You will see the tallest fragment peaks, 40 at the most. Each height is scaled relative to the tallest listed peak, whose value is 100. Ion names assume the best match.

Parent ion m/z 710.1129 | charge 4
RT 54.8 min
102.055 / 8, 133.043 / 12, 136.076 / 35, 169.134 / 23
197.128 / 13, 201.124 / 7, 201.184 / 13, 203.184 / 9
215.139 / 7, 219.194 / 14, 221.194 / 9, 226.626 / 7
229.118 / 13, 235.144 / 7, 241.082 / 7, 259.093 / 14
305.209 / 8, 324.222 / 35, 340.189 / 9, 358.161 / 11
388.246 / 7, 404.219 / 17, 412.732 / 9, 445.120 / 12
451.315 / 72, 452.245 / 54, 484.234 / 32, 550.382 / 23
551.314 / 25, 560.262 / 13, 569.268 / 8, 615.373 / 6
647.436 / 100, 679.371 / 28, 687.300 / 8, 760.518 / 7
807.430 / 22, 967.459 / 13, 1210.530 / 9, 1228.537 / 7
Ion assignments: [(451.315, "y1"), (550.382, "y2"), (647.436, "y3"), (324.222, "y3²⁺"), (760.518, "y4"), (452.245, "b1"), (551.314, "b2"), (679.371, "b3"), (807.430, "b4"), (967.459, "b5"), (1228.537, "b7"), (615.373, "b3-CH4SO"), (1210.530, "b7-H2O"), (169.134, "internal PV-CO"), (197.128, "internal PV"), (201.124, "internal VE-CO"), (215.139, "internal IT"), (229.118, "internal VE"), (241.082, "internal EE-H2O"), (259.093, "internal EE"), (358.161, "internal VEE"), (102.055, "Imm-E"), (133.043, "Imm-C(cam)"), (136.076, "Imm-Y"), (305.209, "cleaved tag")]
Possible peptides:
1. (itraq8)-M(ox)VQQC(cam)C(cam)TYVEEITDLPVK(itraq8) (confident, 99%)
Chemical formula: C108[13C]14H201N29[15N]2O39S3 | Calculated monoisotopic mass: 2836.4270 Da | Precursor error: -1.6 ppm | Matched intensity: 76% | Bond coverage: 10 of 17 | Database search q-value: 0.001 | Residues whose order the peaks leave open: C6-T7, Y8-D14

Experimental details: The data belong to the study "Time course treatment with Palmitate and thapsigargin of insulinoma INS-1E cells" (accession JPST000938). Taxon: Rattus rattus. Digestion protease: trypsin. How were the spectra acquired? On LTQ Orbitrap Velos, using HCD.